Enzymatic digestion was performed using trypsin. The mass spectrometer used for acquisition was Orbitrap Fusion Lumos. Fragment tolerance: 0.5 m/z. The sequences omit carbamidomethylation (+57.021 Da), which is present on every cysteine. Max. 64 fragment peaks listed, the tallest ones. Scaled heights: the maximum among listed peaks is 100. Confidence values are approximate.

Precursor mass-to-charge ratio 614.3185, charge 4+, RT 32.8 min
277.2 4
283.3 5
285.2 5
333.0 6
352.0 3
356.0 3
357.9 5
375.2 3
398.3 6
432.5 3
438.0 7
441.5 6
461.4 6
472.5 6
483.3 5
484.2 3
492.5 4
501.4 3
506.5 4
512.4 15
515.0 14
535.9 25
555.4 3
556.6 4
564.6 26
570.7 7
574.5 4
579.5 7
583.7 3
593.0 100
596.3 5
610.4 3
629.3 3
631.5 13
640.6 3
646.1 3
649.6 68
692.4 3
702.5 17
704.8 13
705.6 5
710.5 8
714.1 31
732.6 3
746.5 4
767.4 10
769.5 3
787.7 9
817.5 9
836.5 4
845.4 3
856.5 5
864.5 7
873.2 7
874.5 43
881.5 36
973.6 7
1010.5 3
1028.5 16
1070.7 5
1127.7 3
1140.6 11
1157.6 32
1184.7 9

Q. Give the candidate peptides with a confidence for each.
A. FHINPTGNFEIGGPVGDAGLTGRK, firm

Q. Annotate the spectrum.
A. {"b3": 398.3, "y4": 461.4, "b4": 512.4, "b9++": 515.0, "y11++": 535.9, "y12++": 564.6, "y5": 574.5, "y13++": 593.0, "y6": 631.5, "y14++": 649.6, "b6-H2O": 692.4, "y7": 702.5, "b6": 710.5, "y15++": 714.1, "b7": 767.4, "y16++": 787.7, "y8": 817.5, "y9-H2O": 856.5, "y18++": 873.2, "y9": 874.5, "b8": 881.5, "y10": 973.6, "b9-H2O": 1010.5, "b9": 1028.5, "y11": 1070.7, "y12": 1127.7, "b10-NH3": 1140.6, "b10": 1157.6, "y13": 1184.7}